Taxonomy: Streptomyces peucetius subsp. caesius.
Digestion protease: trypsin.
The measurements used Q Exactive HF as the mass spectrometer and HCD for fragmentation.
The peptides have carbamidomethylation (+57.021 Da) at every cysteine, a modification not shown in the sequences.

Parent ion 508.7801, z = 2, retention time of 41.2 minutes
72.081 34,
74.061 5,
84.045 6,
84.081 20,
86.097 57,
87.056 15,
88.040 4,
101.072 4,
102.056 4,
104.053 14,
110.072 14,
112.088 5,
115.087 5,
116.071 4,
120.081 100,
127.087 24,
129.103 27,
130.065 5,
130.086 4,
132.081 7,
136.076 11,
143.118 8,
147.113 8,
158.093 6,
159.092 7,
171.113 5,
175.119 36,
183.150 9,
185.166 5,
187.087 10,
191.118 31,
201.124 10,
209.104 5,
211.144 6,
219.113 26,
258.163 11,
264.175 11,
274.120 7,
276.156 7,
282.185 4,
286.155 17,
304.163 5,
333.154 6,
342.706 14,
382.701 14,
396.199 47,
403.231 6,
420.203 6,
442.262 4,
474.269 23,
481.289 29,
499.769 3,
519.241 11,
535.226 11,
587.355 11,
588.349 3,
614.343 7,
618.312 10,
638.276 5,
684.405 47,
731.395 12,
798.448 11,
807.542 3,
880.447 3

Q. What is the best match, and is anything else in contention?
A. FANPLAVER
Chance of being right: 0.99

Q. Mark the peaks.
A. imm. V = 72.081, imm. E-H2O = 84.045, imm. L/I = 86.097, imm. N = 87.056, imm. E = 102.056, imm. R-NH3 = 112.088, imm. F = 120.081, int AV-CO = 143.118, y1-NH3 = 158.093, int AV = 171.113, y1 = 175.119, int PL-CO = 183.150, a2 = 191.118, int PL = 211.144, b2 = 219.113, y2-H2O = 286.155, y2 = 304.163, b3 = 333.154, y6++ = 342.706, y3 = 403.231, y4 = 474.269, y5 = 587.355, y6 = 684.405, y7 = 798.448